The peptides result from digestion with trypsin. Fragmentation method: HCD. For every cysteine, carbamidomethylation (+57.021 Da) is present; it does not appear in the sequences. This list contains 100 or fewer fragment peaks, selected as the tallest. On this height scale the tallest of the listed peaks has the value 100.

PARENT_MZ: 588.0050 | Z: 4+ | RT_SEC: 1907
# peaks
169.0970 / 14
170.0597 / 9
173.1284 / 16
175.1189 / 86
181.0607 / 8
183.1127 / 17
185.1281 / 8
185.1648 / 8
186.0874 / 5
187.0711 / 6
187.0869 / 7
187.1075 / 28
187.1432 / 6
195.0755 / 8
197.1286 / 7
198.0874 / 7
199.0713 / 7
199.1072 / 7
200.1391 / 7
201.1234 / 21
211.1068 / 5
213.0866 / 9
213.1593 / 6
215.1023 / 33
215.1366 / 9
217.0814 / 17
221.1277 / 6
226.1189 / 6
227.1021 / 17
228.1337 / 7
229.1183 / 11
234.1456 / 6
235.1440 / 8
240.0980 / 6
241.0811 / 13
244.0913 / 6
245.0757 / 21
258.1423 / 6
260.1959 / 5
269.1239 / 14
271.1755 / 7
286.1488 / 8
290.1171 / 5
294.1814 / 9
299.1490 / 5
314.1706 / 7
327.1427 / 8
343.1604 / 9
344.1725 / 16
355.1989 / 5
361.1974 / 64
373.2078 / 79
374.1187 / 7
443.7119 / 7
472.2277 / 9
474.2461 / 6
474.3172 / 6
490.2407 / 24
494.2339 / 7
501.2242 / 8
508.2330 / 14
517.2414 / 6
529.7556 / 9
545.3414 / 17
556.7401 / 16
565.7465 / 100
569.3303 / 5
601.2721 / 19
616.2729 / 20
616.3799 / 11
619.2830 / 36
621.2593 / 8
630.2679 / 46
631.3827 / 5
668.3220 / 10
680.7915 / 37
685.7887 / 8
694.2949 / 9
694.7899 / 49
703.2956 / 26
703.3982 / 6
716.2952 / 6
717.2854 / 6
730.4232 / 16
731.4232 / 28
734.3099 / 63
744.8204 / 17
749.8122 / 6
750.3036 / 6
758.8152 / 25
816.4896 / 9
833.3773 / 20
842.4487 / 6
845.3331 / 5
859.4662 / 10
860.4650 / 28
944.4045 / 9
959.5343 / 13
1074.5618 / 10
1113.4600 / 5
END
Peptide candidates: {"ERWEREEDEEQVDEEWR": "99%"}
Modifications: none; Calculated mass: 2347.9941 Da; Explained intensity: 48%; Bond coverage: 14 of 16
Explained peaks: y1 (175.12), int. QV-CO (200.14), int. ED-CO (217.08), int. QV (228.13), int. ED (245.08), b2-NH3 (269.12), b2 (286.15), int. QVD (343.16), y2-NH3 (344.17), y2 (361.20), int. EED (374.12), b6++ (443.71), b3 (472.23), y3 (490.24), b7++ (508.23), b8-H2O++ (556.74), b8++ (565.75), b4 (601.27), y4 (619.28), b9-H2O++ (621.26), b9++ (630.27), b10-H2O++ (685.79), b10++ (694.79), y5-H2O (716.30), y5-NH3 (717.29), y5 (734.31), b11-H2O++ (749.81), b11-NH3++ (750.30), b11++ (758.82), y6 (833.38), y7-NH3 (944.40), b8-NH3 (1113.46)
Probable second peptide in the scan: VDVENAASVIR (2+, m/z 586.82): b2 (215.10), b3 (314.17), y5 (545.34), y6 (616.38), y7 (730.42), y8 (859.47)